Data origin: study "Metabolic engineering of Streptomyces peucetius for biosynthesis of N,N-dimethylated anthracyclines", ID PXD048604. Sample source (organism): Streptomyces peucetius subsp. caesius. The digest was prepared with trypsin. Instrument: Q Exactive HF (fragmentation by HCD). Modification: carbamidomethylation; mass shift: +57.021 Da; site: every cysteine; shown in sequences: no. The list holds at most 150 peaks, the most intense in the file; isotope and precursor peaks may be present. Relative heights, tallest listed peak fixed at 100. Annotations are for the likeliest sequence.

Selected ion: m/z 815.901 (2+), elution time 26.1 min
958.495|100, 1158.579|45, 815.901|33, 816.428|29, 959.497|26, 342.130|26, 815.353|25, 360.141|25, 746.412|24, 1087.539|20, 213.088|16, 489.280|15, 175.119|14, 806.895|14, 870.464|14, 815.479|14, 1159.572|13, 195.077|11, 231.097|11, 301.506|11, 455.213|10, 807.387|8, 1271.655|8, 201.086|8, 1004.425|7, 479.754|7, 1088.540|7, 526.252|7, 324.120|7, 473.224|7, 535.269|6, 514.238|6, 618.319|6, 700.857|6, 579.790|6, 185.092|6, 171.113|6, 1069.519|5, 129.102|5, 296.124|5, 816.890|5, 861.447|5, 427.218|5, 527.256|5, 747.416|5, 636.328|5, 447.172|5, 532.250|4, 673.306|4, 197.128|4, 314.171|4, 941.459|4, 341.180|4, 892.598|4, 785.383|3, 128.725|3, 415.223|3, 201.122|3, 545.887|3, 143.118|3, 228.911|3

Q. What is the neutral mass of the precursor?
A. Applying (m/z − 1.00728) × 2 yields 1629.787 Da.

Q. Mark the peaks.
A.
ion	m/z
y1	175.12
internal AE	201.09
internal SL	201.12
b2-H2O	213.09
b2	231.10
internal EIA	314.17
internal PDK	341.18
b3-H2O	342.13
b3	360.14
y4-NH3	415.22
b4-H2O	455.21
b4	473.22
y9++	479.75
y5	489.28
b5-H2O	526.25
b5-H2O 13C	527.26
y10-H2O++	535.27
y11++	579.79
y6	618.32
y12++	636.33
b6	673.31
y13++	700.86
y7	746.41
y7 13C	747.42
prec-H2O++	806.90
prec-NH3++	807.39
prec++	815.90
y8	861.45
y9-NH3	941.46
y9	958.50
y9 13C	959.50
y10-H2O	1069.52
y10	1087.54
y10 13C	1088.54
y11	1158.58
y11 13C	1159.57
y12	1271.66

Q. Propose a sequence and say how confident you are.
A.
- ETEIAEPDKEGGSLR 0.99

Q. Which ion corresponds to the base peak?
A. The identity of the m/z 958.495 peak is y9: the last 9 residues (PDKEGGSLR), charge 1+.

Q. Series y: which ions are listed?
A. y1, y5, y6, y7, y8, y9, y10, y11, y12 and y13.

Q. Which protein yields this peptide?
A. citrate synthase (unknown stereospecificity) (OGH68_15845, A0ABY6I728), residues 15 to 29.